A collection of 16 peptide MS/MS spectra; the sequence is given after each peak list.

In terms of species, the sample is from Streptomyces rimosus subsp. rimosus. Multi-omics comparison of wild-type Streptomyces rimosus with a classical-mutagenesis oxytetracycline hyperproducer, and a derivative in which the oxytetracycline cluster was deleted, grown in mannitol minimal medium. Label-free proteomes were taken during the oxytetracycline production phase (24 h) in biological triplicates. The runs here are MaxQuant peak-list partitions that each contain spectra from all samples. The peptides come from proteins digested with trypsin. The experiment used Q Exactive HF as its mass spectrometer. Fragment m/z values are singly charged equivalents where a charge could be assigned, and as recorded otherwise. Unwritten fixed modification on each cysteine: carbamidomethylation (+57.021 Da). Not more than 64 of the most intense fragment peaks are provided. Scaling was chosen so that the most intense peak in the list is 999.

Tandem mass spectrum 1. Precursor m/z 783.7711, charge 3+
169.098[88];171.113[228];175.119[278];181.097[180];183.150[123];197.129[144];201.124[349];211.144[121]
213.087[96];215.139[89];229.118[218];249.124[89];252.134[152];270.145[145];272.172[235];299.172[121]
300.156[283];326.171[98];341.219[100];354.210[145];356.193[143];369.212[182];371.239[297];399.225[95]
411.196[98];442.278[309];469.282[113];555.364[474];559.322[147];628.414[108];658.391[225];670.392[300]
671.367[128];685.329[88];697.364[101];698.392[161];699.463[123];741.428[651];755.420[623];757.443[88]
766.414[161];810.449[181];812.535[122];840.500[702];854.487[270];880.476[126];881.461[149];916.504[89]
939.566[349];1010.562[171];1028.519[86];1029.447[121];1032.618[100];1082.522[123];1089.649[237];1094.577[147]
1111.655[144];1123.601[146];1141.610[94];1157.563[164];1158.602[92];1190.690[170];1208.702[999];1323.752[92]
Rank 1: AVQGLGGGGLMSLPTAVVADLAPVR (99%)
Assignments: 175.119 -> y1 | 371.239 -> y3 | 442.278 -> y4 | 555.364 -> y5 | 670.392 -> y6 | 741.428 -> y7 | 840.500 -> y8 | 939.566 -> y9 | 1111.655 -> y11 | 1208.702 -> y12 | 171.113 -> b2 | 299.172 -> b3 | 356.193 -> b4 | 469.282 -> b5 | 697.364 -> b9 | 810.449 -> b10 | 1028.519 -> b12 | 1141.610 -> b13 | 354.210 -> y3-17 | 1190.690 -> y12-18 | 1123.601 -> b13-18 | 169.098 -> internal-AP | 183.150 -> internal-LP-28 | 197.129 -> internal-PV | 201.124 -> internal-SL | 211.144 -> internal-LP | 229.118 -> internal-DL | 252.134 -> internal-PTA-18 | 270.145 -> internal-PTA | 300.156 -> internal-ADL | 341.219 -> internal-AVVA | 369.212 -> internal-PTAV | 399.225 -> internal-SLPT

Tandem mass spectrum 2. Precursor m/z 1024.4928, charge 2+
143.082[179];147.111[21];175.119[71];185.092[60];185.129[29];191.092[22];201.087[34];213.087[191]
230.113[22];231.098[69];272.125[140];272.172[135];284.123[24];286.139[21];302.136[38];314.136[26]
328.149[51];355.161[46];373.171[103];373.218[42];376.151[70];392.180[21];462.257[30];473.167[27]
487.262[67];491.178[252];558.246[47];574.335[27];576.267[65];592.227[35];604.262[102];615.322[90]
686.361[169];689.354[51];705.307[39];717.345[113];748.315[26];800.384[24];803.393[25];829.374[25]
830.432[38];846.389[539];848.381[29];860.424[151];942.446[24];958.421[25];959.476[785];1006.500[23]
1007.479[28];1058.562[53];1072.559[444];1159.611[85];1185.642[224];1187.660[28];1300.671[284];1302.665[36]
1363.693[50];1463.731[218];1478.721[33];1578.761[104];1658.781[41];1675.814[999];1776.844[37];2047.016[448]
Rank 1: AAETPDYDLLLCAQNTPR (99%)
Assignments: 175.119 -> y1 | 272.172 -> y2 | 373.218 -> y3 | 487.262 -> y4 | 615.322 -> y5 | 686.361 -> y6 | 846.389 -> y7 | 959.476 -> y8 | 1072.559 -> y9 | 1185.642 -> y10 | 1300.671 -> y11 | 1463.731 -> y12 | 1578.761 -> y13 | 1675.814 -> y14 | 143.082 -> b2 | 272.125 -> b3 | 373.171 -> b4 | 748.315 -> b7 | 942.446 -> y8-17 | 1658.781 -> y14-17 | 355.161 -> b4-18 | 958.421 -> b9-18 | 185.092 -> internal-PD-28 | 201.087 -> internal-AE | 213.087 -> internal-PD | 231.098 -> internal-ET | 284.123 -> internal-AET-18 | 302.136 -> internal-AET | 314.136 -> internal-TPD | 328.149 -> internal-ETP | 376.151 -> internal-PDY | 392.180 -> internal-YDL | 491.178 -> internal-PDYD | 604.262 -> internal-PDYDL | 717.345 -> internal-PDYDLL

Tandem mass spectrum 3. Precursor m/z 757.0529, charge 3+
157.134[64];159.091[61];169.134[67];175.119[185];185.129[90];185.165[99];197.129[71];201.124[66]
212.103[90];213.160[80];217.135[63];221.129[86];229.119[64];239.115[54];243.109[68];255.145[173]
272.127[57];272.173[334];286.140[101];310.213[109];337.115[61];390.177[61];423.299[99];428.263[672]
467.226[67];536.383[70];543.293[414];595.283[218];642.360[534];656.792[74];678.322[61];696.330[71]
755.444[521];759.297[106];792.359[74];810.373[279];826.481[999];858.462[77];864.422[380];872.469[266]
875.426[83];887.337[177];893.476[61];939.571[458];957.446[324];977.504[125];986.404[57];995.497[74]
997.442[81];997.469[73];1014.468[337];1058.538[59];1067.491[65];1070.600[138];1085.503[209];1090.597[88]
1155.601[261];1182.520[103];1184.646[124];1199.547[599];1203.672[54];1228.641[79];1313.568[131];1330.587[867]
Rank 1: HTDLQTNFGANMLALVDGVPR (99%)
Assignments: 175.119 -> y1 | 272.173 -> y2 | 428.263 -> y4 | 543.293 -> y5 | 642.360 -> y6 | 755.444 -> y7 | 826.481 -> y8 | 939.571 -> y9 | 1070.600 -> y10 | 1184.646 -> y11 | 239.115 -> b2 | 467.226 -> b4 | 595.283 -> b5 | 696.330 -> b6 | 810.373 -> b7 | 957.446 -> b8 | 1014.468 -> b9 | 1085.503 -> b10 | 1199.547 -> b11 | 1330.587 -> b12 | 255.145 -> y2-17 | 678.322 -> b6-18 | 792.359 -> b7-18 | 997.442 -> b9-17 | 1067.491 -> b10-18 | 1182.520 -> b11-17 | 1313.568 -> b12-17 | 656.792 -> b12-18(2+) | 157.134 -> internal-LA-28 | 169.134 -> internal-VP-28 | 185.129 -> internal-LA | 185.165 -> internal-LV-28 | 197.129 -> internal-VP | 201.124 -> internal-DL-28 | 213.160 -> internal-LV | 229.119 -> internal-DL | 243.109 -> internal-GAN | 272.127 -> internal-VDG | 390.177 -> internal-NFGA

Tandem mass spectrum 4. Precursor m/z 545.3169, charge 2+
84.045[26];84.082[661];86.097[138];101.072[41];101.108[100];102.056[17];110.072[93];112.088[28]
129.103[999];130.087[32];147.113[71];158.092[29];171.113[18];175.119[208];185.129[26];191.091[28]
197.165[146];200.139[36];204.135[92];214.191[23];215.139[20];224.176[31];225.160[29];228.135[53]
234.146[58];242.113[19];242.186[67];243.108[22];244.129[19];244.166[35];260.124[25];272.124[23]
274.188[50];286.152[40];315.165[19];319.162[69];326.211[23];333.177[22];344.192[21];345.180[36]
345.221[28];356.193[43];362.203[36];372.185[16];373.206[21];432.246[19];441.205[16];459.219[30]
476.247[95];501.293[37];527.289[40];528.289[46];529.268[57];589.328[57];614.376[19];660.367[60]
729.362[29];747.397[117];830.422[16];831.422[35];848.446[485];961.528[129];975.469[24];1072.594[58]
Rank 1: KITSALNQSK (99%)
Assignments: 147.113 -> y1 | 234.146 -> y2 | 362.203 -> y3 | 476.247 -> y4 | 589.328 -> y5 | 660.367 -> y6 | 747.397 -> y7 | 848.446 -> y8 | 961.528 -> y9 | 242.186 -> b2 | 129.103 -> y1-18 | 130.087 -> y1-17 | 344.192 -> y3-18 | 345.180 -> y3-17 | 459.219 -> y4-17 | 831.422 -> y8-17 | 224.176 -> b2-18 | 225.160 -> b2-17 | 326.211 -> b3-17 | 101.108 -> a1 | 214.191 -> a2 | 242.113 -> internal-TSA-18 | 260.124 -> internal-TSA | 356.193 -> internal-LNQ | 373.206 -> internal-ITSA | 84.045 -> Q-17 immonium | 84.082 -> K-17 immonium | 86.097 -> L/I immonium | 101.072 -> Q immonium

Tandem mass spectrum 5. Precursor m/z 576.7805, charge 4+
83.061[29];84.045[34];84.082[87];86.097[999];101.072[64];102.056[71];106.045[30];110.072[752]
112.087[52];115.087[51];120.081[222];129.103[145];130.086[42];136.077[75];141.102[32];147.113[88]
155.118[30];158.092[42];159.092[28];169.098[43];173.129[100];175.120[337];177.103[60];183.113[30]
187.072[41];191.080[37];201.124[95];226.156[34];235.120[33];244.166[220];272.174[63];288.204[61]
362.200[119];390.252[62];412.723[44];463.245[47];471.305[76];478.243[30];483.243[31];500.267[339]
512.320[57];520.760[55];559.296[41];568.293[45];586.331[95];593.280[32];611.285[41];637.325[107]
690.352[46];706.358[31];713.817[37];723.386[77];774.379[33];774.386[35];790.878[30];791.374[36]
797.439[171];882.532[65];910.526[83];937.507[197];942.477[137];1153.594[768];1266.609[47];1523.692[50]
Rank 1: LSDLSAHPSSYGFPAHHPPMR (90%)
Assignments: 175.120 -> y1 | 500.267 -> y4 | 637.325 -> y5 | 774.386 -> y6 | 942.477 -> y8 | 790.878 -> y14(2+) | 201.124 -> b2 | 158.092 -> y1-17 | 483.243 -> y4-17 | 183.113 -> b2-18 | 706.358 -> b7-18 | 173.129 -> a2 | 141.102 -> internal-PA-28 | 169.098 -> internal-PA | 235.120 -> internal-HP | 86.097 -> L/I immonium | 110.072 -> H immonium | 112.087 -> R-17 immonium | 120.081 -> F immonium | 136.077 -> Y immonium | 791.374 -> y14(2+) M+1

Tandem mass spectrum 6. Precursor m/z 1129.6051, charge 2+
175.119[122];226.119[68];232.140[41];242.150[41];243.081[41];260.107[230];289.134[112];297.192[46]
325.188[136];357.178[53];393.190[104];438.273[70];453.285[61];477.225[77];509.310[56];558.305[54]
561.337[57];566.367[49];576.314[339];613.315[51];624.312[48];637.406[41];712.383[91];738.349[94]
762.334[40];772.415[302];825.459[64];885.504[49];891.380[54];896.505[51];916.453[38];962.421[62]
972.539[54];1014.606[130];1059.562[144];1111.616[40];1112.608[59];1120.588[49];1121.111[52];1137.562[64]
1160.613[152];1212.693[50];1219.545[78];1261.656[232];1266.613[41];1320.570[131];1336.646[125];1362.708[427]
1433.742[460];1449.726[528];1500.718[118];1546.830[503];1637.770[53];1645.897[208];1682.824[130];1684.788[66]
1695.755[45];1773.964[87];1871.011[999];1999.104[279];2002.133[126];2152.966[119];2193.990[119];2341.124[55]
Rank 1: VCKPGAVLATTTSSLPVVACAR (99%)
Assignments: 175.119 -> y1 | 477.225 -> y4 | 772.415 -> y7 | 885.504 -> y8 | 972.539 -> y9 | 1059.562 -> y10 | 1160.613 -> y11 | 1261.656 -> y12 | 1362.708 -> y13 | 1433.742 -> y14 | 1546.830 -> y15 | 1645.897 -> y16 | 1773.964 -> y18 | 1871.011 -> y19 | 1999.104 -> y20 | 260.107 -> b2 | 613.315 -> b6 | 712.383 -> b7 | 896.505 -> b9 | 226.119 -> internal-PGA | 289.134 -> internal-CK | 325.188 -> internal-PGAV | 438.273 -> internal-PGAVL | 509.310 -> internal-PGAVLA

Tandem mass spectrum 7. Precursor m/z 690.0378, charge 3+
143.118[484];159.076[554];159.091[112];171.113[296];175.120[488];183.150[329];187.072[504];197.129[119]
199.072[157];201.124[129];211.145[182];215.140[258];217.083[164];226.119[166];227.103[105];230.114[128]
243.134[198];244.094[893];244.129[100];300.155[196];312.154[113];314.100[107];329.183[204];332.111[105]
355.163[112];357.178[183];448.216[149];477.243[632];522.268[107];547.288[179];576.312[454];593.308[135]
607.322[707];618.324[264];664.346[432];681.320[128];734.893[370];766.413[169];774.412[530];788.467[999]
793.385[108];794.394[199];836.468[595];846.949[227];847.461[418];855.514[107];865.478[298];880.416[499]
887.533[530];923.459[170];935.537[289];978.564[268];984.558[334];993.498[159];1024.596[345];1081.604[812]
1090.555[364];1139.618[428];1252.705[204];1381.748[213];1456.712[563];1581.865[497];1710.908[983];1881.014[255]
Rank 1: LTVHVDTVLPLSEAAEAFR (99%)
Assignments: 175.120 -> y1 | 522.268 -> y4 | 593.308 -> y5 | 664.346 -> y6 | 793.385 -> y7 | 880.416 -> y8 | 993.498 -> y9 | 1090.555 -> y10 | 215.140 -> b2 | 766.413 -> b7 | 865.478 -> b8 | 978.564 -> b9 | 197.129 -> b2-18 | 847.461 -> b8-18

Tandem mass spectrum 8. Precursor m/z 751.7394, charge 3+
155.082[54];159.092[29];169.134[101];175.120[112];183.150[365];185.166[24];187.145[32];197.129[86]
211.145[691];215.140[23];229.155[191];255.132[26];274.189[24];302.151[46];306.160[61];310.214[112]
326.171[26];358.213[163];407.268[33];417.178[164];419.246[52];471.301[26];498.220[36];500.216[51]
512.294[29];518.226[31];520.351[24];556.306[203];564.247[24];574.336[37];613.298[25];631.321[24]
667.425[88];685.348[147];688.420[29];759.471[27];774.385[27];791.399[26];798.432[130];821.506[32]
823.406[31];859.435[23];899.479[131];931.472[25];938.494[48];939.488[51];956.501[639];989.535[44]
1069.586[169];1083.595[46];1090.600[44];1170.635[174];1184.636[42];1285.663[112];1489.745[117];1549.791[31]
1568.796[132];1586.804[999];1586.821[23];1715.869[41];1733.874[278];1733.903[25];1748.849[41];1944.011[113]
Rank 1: LPVPLFPGFDTLGTLEHIMR (99%)
Assignments: 175.120 -> y1 | 306.160 -> y2 | 419.246 -> y3 | 556.306 -> y4 | 685.348 -> y5 | 798.432 -> y6 | 899.479 -> y7 | 956.501 -> y8 | 1069.586 -> y9 | 1170.635 -> y10 | 1285.663 -> y11 | 1489.745 -> y13 | 1586.804 -> y14 | 1733.874 -> y15 | 1944.011 -> y17 | 211.145 -> b2 | 310.214 -> b3 | 407.268 -> b4 | 520.351 -> b5 | 667.425 -> b6 | 1083.595 -> b10 | 1184.636 -> b11 | 938.494 -> y8-18 | 1568.796 -> y14-18 | 1715.869 -> y15-18 | 183.150 -> a2 | 155.082 -> internal-PG | 169.134 -> internal-PV-28 | 187.145 -> internal-TL-28 | 197.129 -> internal-PV | 215.140 -> internal-TL | 302.151 -> internal-FPG | 358.213 -> internal-PLF | 417.178 -> internal-PGFD | 518.226 -> internal-PGFDT

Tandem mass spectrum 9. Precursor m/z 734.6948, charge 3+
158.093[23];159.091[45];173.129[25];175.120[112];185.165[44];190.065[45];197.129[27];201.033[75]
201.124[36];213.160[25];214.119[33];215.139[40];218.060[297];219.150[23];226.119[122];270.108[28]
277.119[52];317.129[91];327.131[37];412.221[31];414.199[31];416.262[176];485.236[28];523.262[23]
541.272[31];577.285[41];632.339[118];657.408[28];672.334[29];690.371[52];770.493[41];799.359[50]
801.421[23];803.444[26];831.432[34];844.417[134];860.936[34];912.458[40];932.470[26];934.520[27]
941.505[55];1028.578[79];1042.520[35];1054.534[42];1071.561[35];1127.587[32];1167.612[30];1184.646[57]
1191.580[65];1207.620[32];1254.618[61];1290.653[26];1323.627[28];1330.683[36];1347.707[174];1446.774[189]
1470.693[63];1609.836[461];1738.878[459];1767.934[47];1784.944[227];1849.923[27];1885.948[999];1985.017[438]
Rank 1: GCVFEYVYLARPDTDIAGR (99%)
Assignments: 175.120 -> y1 | 416.262 -> y4 | 632.339 -> y6 | 844.417 -> y8 | 1071.561 -> y10 | 1184.646 -> y11 | 1347.707 -> y12 | 1446.774 -> y13 | 1609.836 -> y14 | 1738.878 -> y15 | 1885.948 -> y16 | 1985.017 -> y17 | 218.060 -> b2 | 317.129 -> b3 | 158.093 -> y1-17 | 414.199 -> y8-17(2+) | 1054.534 -> y10-17 | 1167.612 -> y11-17 | 1330.683 -> y12-17 | 860.936 -> y15-18(2+) | 190.065 -> a2 | 277.119 -> internal-FE

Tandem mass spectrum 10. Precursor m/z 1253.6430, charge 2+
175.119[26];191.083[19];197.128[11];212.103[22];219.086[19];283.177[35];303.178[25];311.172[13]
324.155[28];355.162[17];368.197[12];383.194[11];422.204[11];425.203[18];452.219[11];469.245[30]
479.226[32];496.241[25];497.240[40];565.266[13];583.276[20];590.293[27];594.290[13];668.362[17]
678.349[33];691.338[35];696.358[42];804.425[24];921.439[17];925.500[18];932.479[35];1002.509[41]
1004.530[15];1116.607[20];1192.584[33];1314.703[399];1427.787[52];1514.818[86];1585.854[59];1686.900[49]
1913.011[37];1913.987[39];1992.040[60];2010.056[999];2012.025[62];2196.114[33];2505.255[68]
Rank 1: GGPVGEPPETASLPTLAQLTSAEQR (99%)
Assignments: 175.119 -> y1 | 303.178 -> y2 | 590.293 -> y5 | 804.425 -> y7 | 932.479 -> y8 | 1116.607 -> y10 | 1314.703 -> y12 | 1427.787 -> y13 | 1514.818 -> y14 | 1585.854 -> y15 | 1686.900 -> y16 | 1913.011 -> y18 | 2010.056 -> y19 | 2196.114 -> y21 | 212.103 -> b3 | 311.172 -> b4 | 368.197 -> b5 | 497.240 -> b6 | 594.290 -> b7 | 691.338 -> b8 | 921.439 -> b10 | 1192.584 -> b13 | 1992.040 -> y19-18 | 479.226 -> b6-18 | 283.177 -> a4 | 469.245 -> a6 | 197.128 -> internal-PV | 324.155 -> internal-EPP | 383.194 -> internal-PVGE | 425.203 -> internal-PPET | 496.241 -> internal-PPETA | 583.276 -> internal-PPETAS

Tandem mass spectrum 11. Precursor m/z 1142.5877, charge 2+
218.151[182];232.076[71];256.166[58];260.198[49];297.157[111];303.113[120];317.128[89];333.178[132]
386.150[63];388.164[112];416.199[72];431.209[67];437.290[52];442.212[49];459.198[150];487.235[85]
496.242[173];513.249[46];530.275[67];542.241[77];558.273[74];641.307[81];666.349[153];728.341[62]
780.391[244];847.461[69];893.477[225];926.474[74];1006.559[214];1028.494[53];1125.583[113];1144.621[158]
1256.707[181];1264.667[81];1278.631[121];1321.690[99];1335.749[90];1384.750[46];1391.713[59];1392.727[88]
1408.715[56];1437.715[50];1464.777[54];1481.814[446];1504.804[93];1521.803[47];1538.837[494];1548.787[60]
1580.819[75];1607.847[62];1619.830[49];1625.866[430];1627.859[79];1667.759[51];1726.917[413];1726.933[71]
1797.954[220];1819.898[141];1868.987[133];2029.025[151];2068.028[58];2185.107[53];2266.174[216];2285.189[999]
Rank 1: VGVCAATSGPGAIHLLNGLYDAK (99%)
Assignments: 218.151 -> y2 | 333.178 -> y3 | 496.242 -> y4 | 666.349 -> y6 | 780.391 -> y7 | 893.477 -> y8 | 1006.559 -> y9 | 1256.707 -> y11 | 1481.814 -> y14 | 1538.837 -> y15 | 1625.866 -> y16 | 1726.917 -> y17 | 1797.954 -> y18 | 1868.987 -> y19 | 2029.025 -> y20 | 2185.107 -> y22 | 256.166 -> b3 | 416.199 -> b4 | 487.235 -> b5 | 558.273 -> b6 | 1028.494 -> b12 | 1278.631 -> b14 | 1391.713 -> b15 | 1504.804 -> b16 | 1464.777 -> y14-17 | 1521.803 -> y15-17 | 1607.847 -> y16-18 | 641.307 -> b7-18 | 728.341 -> b8-18 | 530.275 -> a6 | 232.076 -> internal-CA | 303.113 -> internal-CAA | 317.128 -> internal-GVC | 388.164 -> internal-GVCA | 1392.727 -> b15 M+1

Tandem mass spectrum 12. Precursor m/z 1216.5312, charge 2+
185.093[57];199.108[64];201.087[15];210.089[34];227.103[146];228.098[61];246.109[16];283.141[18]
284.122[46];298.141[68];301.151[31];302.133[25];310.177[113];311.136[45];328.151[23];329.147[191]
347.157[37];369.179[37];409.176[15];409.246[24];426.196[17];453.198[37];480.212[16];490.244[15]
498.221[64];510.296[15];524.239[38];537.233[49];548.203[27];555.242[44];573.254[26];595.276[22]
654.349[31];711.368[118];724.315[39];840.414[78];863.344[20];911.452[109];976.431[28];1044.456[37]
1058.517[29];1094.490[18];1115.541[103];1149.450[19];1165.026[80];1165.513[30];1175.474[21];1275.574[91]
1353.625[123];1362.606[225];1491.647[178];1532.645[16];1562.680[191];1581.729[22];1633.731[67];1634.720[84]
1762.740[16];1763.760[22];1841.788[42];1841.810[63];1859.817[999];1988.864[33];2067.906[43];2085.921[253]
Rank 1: GSTTPEPEAAESCGFAEGGSTVYK (99%)
Assignments: 310.177 -> y2 | 409.246 -> y3 | 510.296 -> y4 | 654.349 -> y6 | 711.368 -> y7 | 840.414 -> y8 | 911.452 -> y9 | 1058.517 -> y10 | 1115.541 -> y11 | 1275.574 -> y12 | 1362.606 -> y13 | 1491.647 -> y14 | 1562.680 -> y15 | 1633.731 -> y16 | 1859.817 -> y18 | 1988.864 -> y19 | 2085.921 -> y20 | 246.109 -> b3 | 347.157 -> b4 | 573.254 -> b6 | 1841.810 -> y18-18 | 2067.906 -> y20-18 | 228.098 -> b3-18 | 329.147 -> b4-18 | 426.196 -> b5-18 | 555.242 -> b6-18 | 199.108 -> internal-TP | 201.087 -> internal-EA | 227.103 -> internal-PE | 298.141 -> internal-PEA | 328.151 -> internal-TPE | 369.179 -> internal-PEAA | 453.198 -> internal-PEPE | 498.221 -> internal-PEAAE | 524.239 -> internal-PEPEA | 595.276 -> internal-PEPEAA | 1634.720 -> y16 M+1

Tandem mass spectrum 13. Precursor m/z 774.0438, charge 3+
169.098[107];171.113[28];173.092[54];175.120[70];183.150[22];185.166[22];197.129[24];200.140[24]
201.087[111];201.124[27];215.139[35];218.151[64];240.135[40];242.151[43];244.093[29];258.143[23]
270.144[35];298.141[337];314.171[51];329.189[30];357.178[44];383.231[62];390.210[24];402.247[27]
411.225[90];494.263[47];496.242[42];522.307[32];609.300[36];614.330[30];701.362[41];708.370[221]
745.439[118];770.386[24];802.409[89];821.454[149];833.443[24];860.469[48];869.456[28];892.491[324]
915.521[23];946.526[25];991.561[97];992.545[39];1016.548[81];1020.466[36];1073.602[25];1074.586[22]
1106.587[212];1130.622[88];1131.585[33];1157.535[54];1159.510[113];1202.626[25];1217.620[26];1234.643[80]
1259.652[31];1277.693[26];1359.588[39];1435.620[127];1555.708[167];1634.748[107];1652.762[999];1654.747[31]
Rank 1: GSLPAEIPPVSDHTFYDFEAK (90%)
Assignments: 218.151 -> y2 | 494.263 -> y4 | 1020.466 -> y8 | 1157.535 -> y9 | 1359.588 -> y11 | 1555.708 -> y13 | 1652.762 -> y14 | 258.143 -> b3 | 701.362 -> b14(2+) | 200.140 -> y2-18 | 201.124 -> y2-17 | 1634.748 -> y14-18 | 240.135 -> b3-18 | 298.141 -> internal-PAE | 314.171 -> internal-AEI | 411.225 -> internal-LPAE | 496.242 -> internal-PPVSD

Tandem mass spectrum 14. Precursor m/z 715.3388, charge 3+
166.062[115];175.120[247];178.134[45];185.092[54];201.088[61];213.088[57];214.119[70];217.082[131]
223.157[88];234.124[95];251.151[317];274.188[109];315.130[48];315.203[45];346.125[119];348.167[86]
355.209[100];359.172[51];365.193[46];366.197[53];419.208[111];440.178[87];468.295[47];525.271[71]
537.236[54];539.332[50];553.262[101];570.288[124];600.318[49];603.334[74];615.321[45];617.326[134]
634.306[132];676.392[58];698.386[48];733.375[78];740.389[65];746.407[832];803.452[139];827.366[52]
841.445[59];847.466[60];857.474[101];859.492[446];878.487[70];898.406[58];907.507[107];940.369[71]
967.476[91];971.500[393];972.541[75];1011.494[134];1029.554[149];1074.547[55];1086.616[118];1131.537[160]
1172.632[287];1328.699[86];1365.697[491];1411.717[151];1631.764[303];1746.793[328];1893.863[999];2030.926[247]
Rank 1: LHFDVNATDRDQDAELER (90%)
Assignments: 175.120 -> y1 | 617.326 -> y5 | 1131.537 -> y9 | 1631.764 -> y14 | 1746.793 -> y15 | 1893.863 -> y16 | 2030.926 -> y17 | 251.151 -> b2 | 223.157 -> a2 | 315.130 -> internal-QDA

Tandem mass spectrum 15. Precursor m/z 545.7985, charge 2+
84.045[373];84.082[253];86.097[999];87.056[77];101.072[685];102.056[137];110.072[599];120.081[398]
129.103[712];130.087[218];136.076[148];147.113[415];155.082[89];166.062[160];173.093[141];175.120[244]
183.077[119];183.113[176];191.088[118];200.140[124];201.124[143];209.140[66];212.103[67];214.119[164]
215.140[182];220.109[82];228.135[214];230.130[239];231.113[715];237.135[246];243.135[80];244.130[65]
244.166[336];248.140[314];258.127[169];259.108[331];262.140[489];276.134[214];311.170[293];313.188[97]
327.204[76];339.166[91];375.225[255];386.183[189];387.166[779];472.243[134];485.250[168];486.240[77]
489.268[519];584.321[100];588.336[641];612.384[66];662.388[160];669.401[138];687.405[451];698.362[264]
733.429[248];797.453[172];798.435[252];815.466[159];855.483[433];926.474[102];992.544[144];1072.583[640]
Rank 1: QFQVVNLDK (99%)
Assignments: 147.113 -> y1 | 262.140 -> y2 | 375.225 -> y3 | 489.268 -> y4 | 588.336 -> y5 | 687.405 -> y6 | 815.466 -> y7 | 276.134 -> b2 | 129.103 -> y1-18 | 130.087 -> y1-17 | 244.130 -> y2-18 | 472.243 -> y4-17 | 797.453 -> y7-18 | 798.435 -> y7-17 | 258.127 -> b2-18 | 259.108 -> b2-17 | 386.183 -> b3-18 | 387.166 -> b3-17 | 485.250 -> b4-18 | 486.240 -> b4-17 | 584.321 -> b5-18 | 698.362 -> b6-18 | 926.474 -> b8-18 | 101.072 -> a1 | 248.140 -> a2 | 200.140 -> internal-QV-28 | 214.119 -> internal-VN | 228.135 -> internal-QV | 313.188 -> internal-VVN | 327.204 -> internal-QVV | 84.045 -> Q-17 immonium | 84.082 -> K-17 immonium | 86.097 -> L/I immonium | 87.056 -> N immonium | 120.081 -> F immonium

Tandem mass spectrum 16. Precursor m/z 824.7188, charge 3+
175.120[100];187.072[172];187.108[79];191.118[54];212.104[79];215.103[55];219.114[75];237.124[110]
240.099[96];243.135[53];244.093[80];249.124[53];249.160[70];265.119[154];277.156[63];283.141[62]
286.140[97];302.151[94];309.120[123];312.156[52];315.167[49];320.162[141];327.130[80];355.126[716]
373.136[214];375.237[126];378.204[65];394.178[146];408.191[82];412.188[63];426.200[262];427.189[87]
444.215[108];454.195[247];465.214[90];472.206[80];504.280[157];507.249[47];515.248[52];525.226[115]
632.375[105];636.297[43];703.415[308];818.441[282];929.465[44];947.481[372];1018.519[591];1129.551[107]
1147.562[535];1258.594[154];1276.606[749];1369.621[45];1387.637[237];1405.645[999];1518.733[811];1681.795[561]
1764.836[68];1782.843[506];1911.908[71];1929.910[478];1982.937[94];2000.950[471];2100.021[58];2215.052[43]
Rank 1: EGADVAFTYLEEEAEDAKETVR (99%)
Assignments: 175.120 -> y1 | 375.237 -> y3 | 504.280 -> y4 | 632.375 -> y5 | 703.415 -> y6 | 818.441 -> y7 | 947.481 -> y8 | 1018.519 -> y9 | 1147.562 -> y10 | 1276.606 -> y11 | 1405.645 -> y12 | 1518.733 -> y13 | 1681.795 -> y14 | 1782.843 -> y15 | 1929.910 -> y16 | 2000.950 -> y17 | 2100.021 -> y18 | 2215.052 -> y19 | 187.072 -> b2 | 373.136 -> b4 | 472.206 -> b5 | 929.465 -> y8-18 | 1129.551 -> y10-18 | 1258.594 -> y11-18 | 1387.637 -> y12-18 | 1764.836 -> y15-18 | 1911.908 -> y16-18 | 1982.937 -> y17-18 | 240.099 -> b3-18 | 355.126 -> b4-18 | 454.195 -> b5-18 | 187.108 -> internal-DV-28 | 191.118 -> internal-AF-28 | 215.103 -> internal-DV | 219.114 -> internal-AF | 237.124 -> internal-TY-28 | 243.135 -> internal-LE | 244.093 -> internal-GAD | 249.124 -> internal-FT | 249.160 -> internal-YL-28 | 265.119 -> internal-TY | 277.156 -> internal-YL | 286.140 -> internal-ADV | 302.151 -> internal-AFT-18 | 315.167 -> internal-DAK | 320.162 -> internal-AFT | 378.204 -> internal-TYL | 394.178 -> internal-FTY-18 | 412.188 -> internal-FTY | 507.249 -> internal-TYLE